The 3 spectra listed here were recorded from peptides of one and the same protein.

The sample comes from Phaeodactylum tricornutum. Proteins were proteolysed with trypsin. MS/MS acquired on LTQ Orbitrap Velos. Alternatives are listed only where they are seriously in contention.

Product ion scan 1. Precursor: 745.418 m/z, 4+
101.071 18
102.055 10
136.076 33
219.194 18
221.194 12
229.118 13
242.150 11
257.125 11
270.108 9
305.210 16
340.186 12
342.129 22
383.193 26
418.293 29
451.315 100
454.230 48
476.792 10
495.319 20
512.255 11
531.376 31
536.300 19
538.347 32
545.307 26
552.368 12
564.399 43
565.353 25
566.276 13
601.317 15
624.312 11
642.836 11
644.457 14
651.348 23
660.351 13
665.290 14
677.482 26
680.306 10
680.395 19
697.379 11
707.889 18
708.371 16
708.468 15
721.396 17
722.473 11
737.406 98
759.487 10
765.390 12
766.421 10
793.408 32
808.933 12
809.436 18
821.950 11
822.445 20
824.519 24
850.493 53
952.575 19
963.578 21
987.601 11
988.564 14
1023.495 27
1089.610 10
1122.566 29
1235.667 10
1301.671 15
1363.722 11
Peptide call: [iTRAQ8plex]-IILDDNTETIVEVQQLLGDNK[iTRAQ8plex] 99%
Peaks accounted for: 451.315: y1 | 565.353: y2 | 680.395: y3 | 737.406: y4 | 850.493: y5 | 963.578: y6 | 418.293: b1 | 531.376: b2 | 644.457: b3 | 759.487: b4 | 988.564: b6 | 1089.610: b7 | 821.950: y12-NH3++ | 1301.671: b9-H2O | 101.071: imm(Q) | 102.055: imm(E) | 305.210: tag ion | 822.445: y12-NH3++ isotope

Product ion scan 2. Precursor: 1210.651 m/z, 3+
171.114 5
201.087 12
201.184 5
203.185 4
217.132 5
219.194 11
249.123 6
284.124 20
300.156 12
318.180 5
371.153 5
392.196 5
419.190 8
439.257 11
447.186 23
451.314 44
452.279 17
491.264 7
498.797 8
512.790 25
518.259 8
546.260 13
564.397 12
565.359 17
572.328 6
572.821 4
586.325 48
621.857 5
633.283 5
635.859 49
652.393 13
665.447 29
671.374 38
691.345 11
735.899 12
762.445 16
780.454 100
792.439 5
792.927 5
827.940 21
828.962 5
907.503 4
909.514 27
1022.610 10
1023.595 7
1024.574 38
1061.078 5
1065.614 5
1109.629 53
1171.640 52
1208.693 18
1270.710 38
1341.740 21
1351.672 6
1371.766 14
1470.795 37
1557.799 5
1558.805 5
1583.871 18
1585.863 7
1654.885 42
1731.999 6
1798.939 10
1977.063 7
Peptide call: [iTRAQ8plex]-FLSQPFFVAEIFTGSPGEYVSLEDTIK[iTRAQ8plex] 99%
Peaks accounted for: 451.314: y1 | 564.397: y2 | 665.447: y3 | 909.514: y5 | 1022.610: y6 | 1109.629: y7 | 1208.693: y8 | 1371.766: y9 | 1654.885: y12 | 827.940: y12++ | 1798.939: y14 | 452.279: b1 | 565.359: b2 | 652.393: b3 | 780.454: b4 | 1024.574: b6 | 1171.640: b7 | 1270.710: b8 | 1341.740: b9 | 1470.795: b10 | 1583.871: b11 | 762.445: b4-H2O | 171.114: internal VA | 201.087: internal AE | 249.123: internal FT | 284.124: internal PGE | 300.156: internal VAE | 318.180: internal FVA | 371.153: internal SPGE | 392.196: internal PFF | 447.186: internal PGEY | 491.264: internal PFFV | 633.283: internal PGEYVS | 691.345: internal PFFVAE

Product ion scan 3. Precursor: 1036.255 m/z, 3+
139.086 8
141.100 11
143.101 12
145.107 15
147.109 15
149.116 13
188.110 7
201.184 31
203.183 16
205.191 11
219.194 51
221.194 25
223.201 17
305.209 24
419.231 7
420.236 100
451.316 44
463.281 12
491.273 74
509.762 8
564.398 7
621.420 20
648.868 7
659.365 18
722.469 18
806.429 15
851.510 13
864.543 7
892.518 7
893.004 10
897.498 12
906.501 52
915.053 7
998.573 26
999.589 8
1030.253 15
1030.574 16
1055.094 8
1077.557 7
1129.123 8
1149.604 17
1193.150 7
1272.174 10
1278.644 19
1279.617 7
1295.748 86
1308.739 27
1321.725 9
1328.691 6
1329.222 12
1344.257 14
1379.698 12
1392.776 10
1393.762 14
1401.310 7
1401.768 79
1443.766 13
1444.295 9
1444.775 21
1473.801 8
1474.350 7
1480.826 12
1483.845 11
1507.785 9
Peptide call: [iTRAQ8plex]-DAPAFTELETK[iTRAQ8plex]PSIFETGIK[iTRAQ8plex] 99%
Peaks accounted for: 451.316: y1 | 564.398: y2 | 621.420: y3 | 722.469: y4 | 851.510: y5 | 998.573: y6 | 1295.748: y9 | 915.053: y11++ | 1308.739: y18++ | 1344.257: y19++ | 420.236: b1 | 491.273: b2 | 659.365: b4 | 806.429: b5 | 1149.604: b8 | 1278.644: b9 | 1379.698: b10 | 906.501: b11++ | 1055.094: b14++ | 1193.150: b16++ | 1272.174: b18++ | 897.498: b11-H2O++ | 463.281: a2 | 1030.253: precursor-H2O+++ | 1030.574: precursor-NH3+++ | 305.209: tag ion

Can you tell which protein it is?
ATP synthase subunit beta, chloroplastic (atpB, A0T0D2).

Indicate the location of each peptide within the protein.
IILDDNTETIVEVQQLLGDNK (37-57), DAPAFTELETKPSIFETGIK (119-138), FLSQPFFVAEIFTGSPGEYVSLEDTIK (414-440).

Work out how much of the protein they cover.
The peptides include 68 of the 475 residues of the protein (14%).